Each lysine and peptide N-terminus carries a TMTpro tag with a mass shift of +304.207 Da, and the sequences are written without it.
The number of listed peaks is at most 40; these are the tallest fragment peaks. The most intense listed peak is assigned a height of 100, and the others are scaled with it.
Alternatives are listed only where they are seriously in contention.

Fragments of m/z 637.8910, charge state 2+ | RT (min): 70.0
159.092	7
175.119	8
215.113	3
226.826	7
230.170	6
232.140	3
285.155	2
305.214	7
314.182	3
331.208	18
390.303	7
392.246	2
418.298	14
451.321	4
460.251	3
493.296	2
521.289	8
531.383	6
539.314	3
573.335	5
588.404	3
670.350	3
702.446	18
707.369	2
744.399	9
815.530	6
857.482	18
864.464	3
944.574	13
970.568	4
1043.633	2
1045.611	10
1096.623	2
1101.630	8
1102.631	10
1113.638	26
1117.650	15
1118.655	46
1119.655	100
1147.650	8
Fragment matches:
y1 +R: 175.12
y2 +G: 232.14
y3 +V: 331.21
y4 +E: 460.25
y5 +I: 573.34
y7 +GN: 744.40
y8 +L: 857.48
b1 +I: 418.30
b2 +L: 531.38
b3 +G: 588.40
b4 +N: 702.45
b5 +I: 815.53
b6 +E: 944.57
b7 +V: 1043.63
y2-NH3: 215.11
y3-NH3: 314.18
y6-NH3: 670.35
a1: 390.30
internal-LGN: 285.16
whole tag: 305.21
Assignment: ILGNIEVGR
How sure: 99%
Alternatives: none
Elemental formula: C50[13C]7H100N14[15N]2O16; Theoretical neutral mass: 1273.7679 Da; Intensity explained: 36%; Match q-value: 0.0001; Precursor neutral mass: 1273.767 Da; Residues the ladder does not order: none

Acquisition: Proteins were cut into peptides with trypsin. Acquisition instrument: Orbitrap Fusion Lumos.